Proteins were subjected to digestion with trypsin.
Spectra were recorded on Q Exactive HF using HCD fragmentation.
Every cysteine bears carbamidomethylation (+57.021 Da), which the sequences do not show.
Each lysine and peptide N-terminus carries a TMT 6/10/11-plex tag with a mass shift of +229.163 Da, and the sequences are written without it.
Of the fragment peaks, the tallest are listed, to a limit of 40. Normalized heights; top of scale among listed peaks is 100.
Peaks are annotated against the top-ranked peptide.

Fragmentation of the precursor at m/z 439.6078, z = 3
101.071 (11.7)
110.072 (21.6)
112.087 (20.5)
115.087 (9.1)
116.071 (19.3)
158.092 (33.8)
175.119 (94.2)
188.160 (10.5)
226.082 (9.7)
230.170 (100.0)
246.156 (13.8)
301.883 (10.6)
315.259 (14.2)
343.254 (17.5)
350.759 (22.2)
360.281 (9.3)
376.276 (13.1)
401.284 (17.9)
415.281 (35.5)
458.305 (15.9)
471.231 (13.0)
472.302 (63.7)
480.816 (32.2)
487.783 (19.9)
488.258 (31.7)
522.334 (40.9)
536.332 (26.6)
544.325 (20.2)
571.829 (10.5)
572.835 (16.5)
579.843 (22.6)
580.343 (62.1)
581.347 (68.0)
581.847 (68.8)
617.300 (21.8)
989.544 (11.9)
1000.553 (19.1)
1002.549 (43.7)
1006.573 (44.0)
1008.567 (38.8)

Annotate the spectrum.
- 101.071: immonium Q
- 112.087: immonium R-17
- 158.092: y1-17
- 175.119: y1
- 230.170: whole tag
- 246.156: y2
- 315.259: a1
- 343.254: b1
- 350.759: b2^2+
- 415.281: b3^2+
- 471.231: y4-17
- 472.302: b4^2+
- 487.783: y6^2+
- 488.258: y4
- 536.332: b5^2+
- 617.300: y5

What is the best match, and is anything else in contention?
LKENQAR, probability 0.99

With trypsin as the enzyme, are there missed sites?
1; cleavage was missed after K2.

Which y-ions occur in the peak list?
y1, y2, y4, y5 and y6.